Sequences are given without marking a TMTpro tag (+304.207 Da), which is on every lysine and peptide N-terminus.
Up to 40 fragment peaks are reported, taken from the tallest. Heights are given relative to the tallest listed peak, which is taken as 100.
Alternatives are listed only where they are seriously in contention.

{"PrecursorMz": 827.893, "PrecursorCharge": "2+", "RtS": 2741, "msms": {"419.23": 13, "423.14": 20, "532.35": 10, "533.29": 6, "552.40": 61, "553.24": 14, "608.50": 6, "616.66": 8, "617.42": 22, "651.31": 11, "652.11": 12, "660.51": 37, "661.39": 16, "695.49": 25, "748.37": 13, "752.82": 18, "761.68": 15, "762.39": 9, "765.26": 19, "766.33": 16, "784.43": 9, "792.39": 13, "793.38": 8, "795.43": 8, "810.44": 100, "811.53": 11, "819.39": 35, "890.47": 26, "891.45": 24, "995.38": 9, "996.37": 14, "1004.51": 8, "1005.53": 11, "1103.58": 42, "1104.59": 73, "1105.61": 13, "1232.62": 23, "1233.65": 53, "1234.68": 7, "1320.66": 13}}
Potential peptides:
  NLQTENVESSDD - 99%
Modifications: only the fixed ones; Intensity explained: 28%; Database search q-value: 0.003; From protein: Large ribosomal subunit protein eL31 (RpL31, Q9V597); Organism: Drosophila melanogaster; Observed mass: 1653.771 Da; Residues whose order the peaks leave open: T4-E5, S9-D12
Fragment annotation: 423.14 is y_4, 651.31 is y_6, 765.26 is y_7, 995.38 is y_9, 419.23 is b_1, 532.35 is b_2, 660.51 is b_3, 890.47 is b_5, 1004.51 is b_6, 1103.58 is b_7, 1232.62 is b_8, 661.39 is b_3 isotope

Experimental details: Organism: Drosophila melanogaster. The study maps proteins in proximity to the receptor tyrosine kinase Alk in the Drosophila larval brain by in vivo proximity labelling with BirA*, TurboID and miniTurbo fused to endogenous Alk via CRISPR/Cas9 knock-in. Biotinylated proteins were enriched on streptavidin and quantified by multiplexed TMTpro LC-MS/MS against control brains. Recorded for this sample: material: larval brain; extract: streptavidin pull-down of biotinylated proteins. Digest: trypsin. Acquisition details: instrument Orbitrap Fusion Lumos, fragmentation CID. Fragment tolerance: 0.5 m/z.